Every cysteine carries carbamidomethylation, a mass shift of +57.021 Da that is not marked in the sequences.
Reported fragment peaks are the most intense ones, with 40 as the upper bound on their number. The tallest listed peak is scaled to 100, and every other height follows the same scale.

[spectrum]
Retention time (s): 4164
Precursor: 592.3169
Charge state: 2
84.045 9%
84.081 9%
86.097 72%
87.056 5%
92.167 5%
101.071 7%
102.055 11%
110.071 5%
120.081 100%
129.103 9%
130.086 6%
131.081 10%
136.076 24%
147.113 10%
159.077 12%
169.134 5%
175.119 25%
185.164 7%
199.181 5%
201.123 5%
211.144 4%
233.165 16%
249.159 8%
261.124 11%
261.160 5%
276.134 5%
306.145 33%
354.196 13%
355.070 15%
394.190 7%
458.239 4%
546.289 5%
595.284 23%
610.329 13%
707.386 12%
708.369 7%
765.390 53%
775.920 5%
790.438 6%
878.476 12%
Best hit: SAFIGIGFTDR (confidence 0.99)
Modifications: none; Error: +13.4 ppm; Share of listed intensity explained: 62%; Source protein: Adaptin ear-binding coat-associated protein 1 (Necap1, Q9CR95); Protein's organism: Mus musculus; Observed mass: 1182.619 Da; Residues whose order the peaks leave open: S1-A2, G7-D10
What each peak is:
175.119: y1+
595.284: y5+
708.369: y6+
765.390: y7+
878.476: y8+
159.077: b2+
306.145: b3+
458.239: b5-H2O+
131.081: a2+
233.165: int(FI-CO)
261.160: int(FI)
86.097: imm. L/I
120.081: imm. F

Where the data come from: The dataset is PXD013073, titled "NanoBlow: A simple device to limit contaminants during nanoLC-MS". Material from Mus musculus was analysed. Conditions of this sample: material: brain tryptic digest; dose: 100 ng peptide injected. Digestion: trypsin. The spectra come from Q Exactive, and fragmentation was by HCD.